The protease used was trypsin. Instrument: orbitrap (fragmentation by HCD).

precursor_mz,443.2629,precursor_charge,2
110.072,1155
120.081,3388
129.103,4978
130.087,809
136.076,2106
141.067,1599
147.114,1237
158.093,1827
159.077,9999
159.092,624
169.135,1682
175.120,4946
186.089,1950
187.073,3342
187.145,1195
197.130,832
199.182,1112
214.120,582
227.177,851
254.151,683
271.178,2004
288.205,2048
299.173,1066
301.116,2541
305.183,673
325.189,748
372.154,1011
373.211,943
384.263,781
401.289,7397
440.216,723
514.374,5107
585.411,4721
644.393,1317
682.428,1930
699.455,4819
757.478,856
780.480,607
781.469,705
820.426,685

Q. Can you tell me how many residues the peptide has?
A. Number of residues: 8.

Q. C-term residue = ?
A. R, arginine.

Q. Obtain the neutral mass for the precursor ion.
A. Take the m/z, subtract 1.00728, multiply what remains by 2, and you get 884.511 Da.

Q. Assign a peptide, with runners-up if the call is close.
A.
1) DANAIIIR | almost certain

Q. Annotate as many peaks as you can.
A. y1-NH3 at 158.093, a2 at 159.077, y1 at 175.120, int AN at 186.089, b2 at 187.073, int II-CO at 199.182, int II at 227.177, y2-NH3 at 271.178, y2 at 288.205, int NAI at 299.173, b3 at 301.116, b4 at 372.154, y3-NH3 at 384.263, y3 at 401.289, y4 at 514.374, y5 at 585.411, y6-NH3 at 682.428, y6 at 699.455

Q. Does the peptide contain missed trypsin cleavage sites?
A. No, none.

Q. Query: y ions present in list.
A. y1, y2, y3, y4, y5 and y6.